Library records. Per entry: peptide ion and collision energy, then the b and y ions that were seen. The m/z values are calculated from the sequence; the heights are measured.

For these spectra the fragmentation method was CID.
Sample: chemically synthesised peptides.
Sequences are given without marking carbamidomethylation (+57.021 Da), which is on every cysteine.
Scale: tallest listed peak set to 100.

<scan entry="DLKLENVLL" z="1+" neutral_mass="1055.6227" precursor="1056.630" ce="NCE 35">
<mzs>941.603 925.535 828.519 812.451 713.383 700.424 599.340 587.340 470.297 458.297 357.213 344.254</mzs>
<intensities>25.4 100.0 12.6 93.0 8.9 2.5 18.1 0.6 9.0 0.2 3.4 0.1</intensities>
<annotation>"y8" "b8" "y7" "b7" "b6" "y6" "b5" "y5" "b4" "y4" "b3" "y3"</annotation>
</scan>

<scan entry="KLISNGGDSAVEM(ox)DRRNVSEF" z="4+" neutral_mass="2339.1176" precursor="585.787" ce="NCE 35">
<mzs>1318.631 1106.519 1049.977 1042.553 1023.505 1022.501 993.435 943.484 930.455 907.474 892.897 873.434 872.447 864.386 835.876 795.383 785.415 778.362 751.373 738.015 734.846 725.687 717.332 700.320 699.328 682.673 670.388 662.625 659.819 653.662 649.793 633.615 620.639 613.367 595.600 595.272 586.301 585.272 576.593 557.586 556.345 530.591 521.780 519.244 511.754 490.233 481.229 472.246 454.241 442.302 436.727 393.211 390.517 382.161 376.190 355.270 341.505 335.698 307.187 303.163 295.129 242.186 178.139 166.086</mzs>
<intensities>0.1 0.1 0.1 1.5 0.3 0.2 0.1 3.1 0.4 1.1 1.5 1.5 2.7 3.1 5.3 10.2 7.0 19.3 2.2 4.2 28.1 72.1 1.4 34.4 100.0 10.4 4.9 3.4 0.9 11.9 37.6 2.0 0.8 2.9 2.4 2.4 0.1 0.1 37.7 4.2 5.8 2.3 7.3 9.4 3.2 5.3 2.4 10.5 10.3 2.6 6.8 5.7 0.5 2.6 0.9 6.8 0.5 2.5 2.1 0.9 0.8 1.3 0.1 1.4</intensities>
<annotation>"b13" "y20++" "y19++" "b11" "b19++" "y8" "y18++" "b10" "b17++" "y7" "y16++" "b16++" "b9" "y15++" "y14++" "b15++" "b8" "y13++" "y6" "y20+++" "y12++" "b20+++" "b14++" "y19+++" "y11++" "b19+++" "b7" "y18+++" "b13++" "b18+++" "y10++" "y17+++" "b17+++" "b6" "y16+++" "y5" "b12++" "y9++" "y15+++" "y14+++" "b5" "b15+++" "b11++" "y13+++" "y8++" "y12+++" "y4" "b10++" "y7++" "b4" "b9++" "b8++" "y9+++" "y3" "y6++" "b3" "y8+++" "b7++" "b6++" "y7+++" "y2" "b2" "b3++" "y1"</annotation>
</scan>

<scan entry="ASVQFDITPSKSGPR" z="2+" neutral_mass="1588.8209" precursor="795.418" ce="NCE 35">
<mzs>1518.791 1431.759 1415.717 1332.691 1318.664 1261.642 1204.632 1174.610 1057.564 1046.515 959.483 942.537 862.430 829.453 761.383 759.899 728.405 716.383 708.362 666.849 648.299 631.352 631.325 602.820 544.320 533.272 529.285 471.772 416.225 415.230 386.203 364.706 329.193 272.172 258.145</mzs>
<intensities>0.1 0.3 0.8 5.3 0.9 3.5 41.9 1.1 55.3 0.3 1.1 44.8 7.7 79.3 7.4 6.8 100.0 24.8 1.2 19.1 11.4 5.6 5.6 9.6 4.0 3.8 2.1 2.2 11.5 0.4 4.0 0.8 2.9 1.2 2.6</intensities>
<annotation>"y14" "y13" "b14" "y12" "b13" "b12" "y11" "b11" "y10" "b10" "b9" "y9" "b8" "y8" "b7" "y14++" "y7" "y13++" "b14++" "y12++" "b6" "y6" "b12++" "y11++" "y5" "b5" "y10++" "y9++" "y4" "y8++" "b4" "y7++" "y3" "y2" "b3"</annotation>
</scan>

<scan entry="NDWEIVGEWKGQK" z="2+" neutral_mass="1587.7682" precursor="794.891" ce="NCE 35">
<mzs>1474.733 1442.670 1359.706 1314.611 1257.590 1173.626 1129.495 1044.584 943.416 931.500 832.431 814.373 775.410 757.352 737.870 721.839 680.356 658.283 657.809 646.367 629.299 587.317 545.199 522.795 466.253 460.288 416.156 388.208 332.193 275.171 230.077</mzs>
<intensities>0.1 7.4 1.4 1.8 2.2 21.8 6.0 38.2 7.3 70.6 100.0 6.7 11.3 18.4 10.4 2.7 93.8 31.0 2.3 25.9 3.4 3.2 34.0 3.9 1.1 6.1 21.3 1.7 13.9 0.6 0.9</intensities>
<annotation>"y12" "b12" "y11" "b11" "b10" "y10" "b9" "y9" "b8" "y8" "y7" "b7" "y6" "b6" "y12++" "b12++" "y11++" "b5" "b11++" "y5" "b10++" "y10++" "b4" "y9++" "y8++" "y4" "b3" "y6++" "y3" "y2" "b2"</annotation>
</scan>

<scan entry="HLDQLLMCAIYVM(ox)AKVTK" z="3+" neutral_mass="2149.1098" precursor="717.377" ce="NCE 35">
<mzs>1675.800 1656.889 1604.763 1457.728 1430.720 1358.660 1299.680 1195.596 1139.649 1082.512 1068.612 1011.475 1007.033 1002.509 955.528 951.986 950.491 902.451 892.977 851.444 838.404 802.885 792.465 772.406 729.368 720.404 693.396 679.833 650.344 607.320 598.302 570.328 546.361 541.760 506.241 494.236 478.268 475.324 426.226 396.736 366.177 360.706 347.229 347.202 304.164 273.684 251.150 248.160 238.166</mzs>
<intensities>0.7 0.3 2.4 4.1 2.7 8.0 2.8 17.1 9.5 28.3 16.1 21.2 33.5 40.2 68.6 45.6 96.7 38.8 100.0 18.1 5.6 28.6 47.4 14.6 7.7 7.8 49.5 30.7 53.6 31.0 23.9 22.1 18.8 16.9 12.2 14.1 15.4 18.2 14.3 10.2 5.3 8.9 17.4 17.4 4.1 1.6 12.8 5.4 1.0</intensities>
<annotation>"b14" "y14" "b13" "b12" "y12" "b11" "y11" "b10" "y10" "b9" "y9" "b8" "y17++" "b17++" "y8" "b16++" "y16++" "b15++" "y15++" "b7" "b14++" "b13++" "y7" "y13++" "b12++" "b6" "y6" "b11++" "y11++" "b5" "b10++" "y10++" "y5" "b9++" "b8++" "b4" "y8++" "y4" "b7++" "y7++" "b3" "b6++" "y3" "y6++" "b5++" "y5++" "b2" "y2" "y4++"</annotation>
</scan>

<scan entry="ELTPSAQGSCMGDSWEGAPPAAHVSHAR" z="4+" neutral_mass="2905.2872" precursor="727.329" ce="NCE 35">
<mzs>1864.748 1607.646 1572.767 1421.567 1366.595 1334.535 1299.655 1233.537 1219.508 1170.613 1169.497 1162.487 1154.503 1113.591 1090.474 1061.963 1042.554 1031.446 1018.447 945.501 938.431 926.422 911.399 888.727 887.720 872.911 871.416 855.045 848.449 844.400 822.694 793.683 786.887 784.384 777.411 770.004 743.371 708.311 706.374 679.300 650.331 625.957 599.304 585.810 582.276 569.315 563.269 557.299 528.266 524.927 521.781 495.916 473.254 470.247 441.234 433.890 390.876 389.209 383.215 353.691 348.190 344.182 315.839 285.161 259.809 246.156 243.134</mzs>
<intensities>0.1 0.6 0.2 5.3 0.2 5.8 0.9 0.2 1.8 1.0 0.2 3.1 0.3 0.1 0.9 0.8 2.5 4.3 3.0 2.2 8.0 10.0 1.6 15.0 1.2 17.0 6.8 92.1 6.2 8.4 4.5 8.2 13.6 3.0 3.3 22.3 22.9 8.3 3.8 15.7 100.0 6.4 8.5 93.1 4.5 1.6 8.9 11.9 4.5 6.5 53.6 12.8 3.8 1.2 0.9 0.6 0.6 1.4 0.8 0.7 0.8 8.9 1.6 0.4 0.3 0.5 1.5</intensities>
<annotation>"b18" "b15" "y15" "b14" "b27++" "b13" "y13" "y24++" "b12" "y12" "b23++" "b11" "y22++" "y11" "y21++" "y20++" "y10" "b10" "y19++" "y9" "y18++" "y27+++" "b27+++" "y26+++" "b26+++" "y17++" "b9" "y25+++" "y8" "y16++" "y24+++" "y23+++" "y15++" "b8" "y7" "y22+++" "y14++" "y20+++" "y6" "y19+++" "y13++" "y18+++" "b6" "y12++" "y17+++" "y5" "y16+++" "y11++" "b5" "y15+++" "y10++" "y14+++" "y9++" "y4" "b4" "y13+++" "y12+++" "y7++" "y3" "y6++" "y10+++" "b3" "y9+++" "y5++" "y7+++" "y2" "b2"</annotation>
</scan>

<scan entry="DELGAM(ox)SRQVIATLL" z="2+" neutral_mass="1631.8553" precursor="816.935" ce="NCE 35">
<mzs>1388.793 1388.684 1287.636 1275.709 1218.688 1216.599 1147.650 1103.515 1004.447 1000.615 913.583 876.388 759.421 757.482 751.388 720.287 694.900 694.846 644.322 638.358 633.255 629.423 609.847 608.803 574.329 552.261 530.355 502.727 486.219 457.295 417.271 415.182 358.161 346.234 245.186 245.077</mzs>
<intensities>4.6 4.6 20.8 2.1 1.1 27.6 0.8 16.9 2.3 1.2 0.7 1.6 1.9 1.9 86.2 2.8 100.0 100.0 13.0 12.9 1.3 8.1 0.7 12.7 0.4 2.5 6.0 0.9 0.9 0.6 6.1 0.4 0.6 4.4 2.0 2.0</intensities>
<annotation>"y13" "b13" "b12" "y12" "y11" "b11" "y10" "b10" "b9" "y9" "y8" "b8" "y14++" "y7" "b14++" "b7" "y13++" "b13++" "b12++" "y12++" "b6" "y6" "y11++" "b11++" "y10++" "b10++" "y5" "b9++" "b5" "y8++" "y4" "b4" "b3" "y3" "y2" "b2"</annotation>
</scan>

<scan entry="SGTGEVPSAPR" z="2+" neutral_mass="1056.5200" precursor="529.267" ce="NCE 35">
<mzs>913.474 883.416 812.426 786.363 755.405 715.326 628.294 626.362 457.241 432.173 430.241 406.717 378.206 343.209 303.130 272.172 264.150 246.108 175.119</mzs>
<intensities>2.4 3.0 33.8 25.7 19.8 6.2 3.6 100.0 24.5 43.8 14.2 1.6 2.7 14.6 4.6 44.5 1.8 9.5 8.1</intensities>
<annotation>"y9" "b10" "y8" "b9" "y7" "b8" "b7" "y6" "y9++" "b5" "y4" "y8++" "y7++" "y3" "b4" "y2" "y5++" "b3" "y1"</annotation>
</scan>

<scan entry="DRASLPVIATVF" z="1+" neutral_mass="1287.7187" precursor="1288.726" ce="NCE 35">
<mzs>1173.699 1123.647 1024.579 1017.598 946.561 923.531 859.529 852.494 746.445 739.410 649.392 640.341 550.324 543.289 437.239 430.204</mzs>
<intensities>100.0 11.6 4.3 0.2 0.3 2.0 0.4 2.1 1.4 1.3 0.1 0.2 0.2 1.4 0.2 0.6</intensities>
<annotation>"y11" "b11" "b10" "y10" "y9" "b9" "y8" "b8" "y7" "b7" "y6" "b6" "y5" "b5" "y4" "b4"</annotation>
</scan>

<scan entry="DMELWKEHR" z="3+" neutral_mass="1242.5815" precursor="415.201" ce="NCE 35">
<mzs>932.418 755.395 675.281 569.315 564.785 499.264 489.201 466.713 441.220 434.743 402.191 378.201 376.117 312.178 285.161 247.075 221.114 175.119 156.593</mzs>
<intensities>0.1 0.1 0.2 0.4 2.0 11.4 0.3 0.2 0.7 4.6 2.1 17.8 100.0 1.0 0.5 1.0 0.3 5.9 0.4</intensities>
<annotation>"b7" "y5" "b5" "y4" "y8++" "y7++" "b4" "b7++" "y3" "y6++" "b6++" "y5++" "b3" "y2" "y4++" "b2" "y3++" "y1" "y2++"</annotation>
</scan>

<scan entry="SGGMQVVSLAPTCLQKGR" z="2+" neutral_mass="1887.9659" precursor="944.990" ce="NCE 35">
<mzs>1744.920 1714.861 1687.898 1657.840 1556.858 1529.745 1428.799 1401.687 1329.731 1288.602 1230.662 1143.630 1128.572 1030.546 1027.524 959.509 930.471 901.474 872.964 862.456 859.434 844.453 829.424 778.932 761.409 746.350 665.369 659.318 615.835 601.378 572.319 560.250 488.294 461.181 360.235 333.123</mzs>
<intensities>0.1 2.3 0.1 1.6 0.6 1.3 8.3 0.9 36.9 1.4 64.3 20.8 1.1 67.7 0.5 100.0 15.0 9.2 6.4 4.5 7.9 2.9 2.4 4.0 3.5 4.8 2.4 8.8 1.9 2.2 1.5 6.8 3.0 3.1 1.7 0.5</intensities>
<annotation>"y16" "b17" "y15" "b16" "y14" "b15" "y13" "b14" "y12" "b13" "y11" "y10" "b12" "y9" "b11" "y8" "b10" "y17++" "y16++" "y7" "b9" "y15++" "b16++" "y14++" "y6" "b8" "y12++" "b7" "y11++" "y5" "y10++" "b6" "y4" "b5" "y3" "b4"</annotation>
</scan>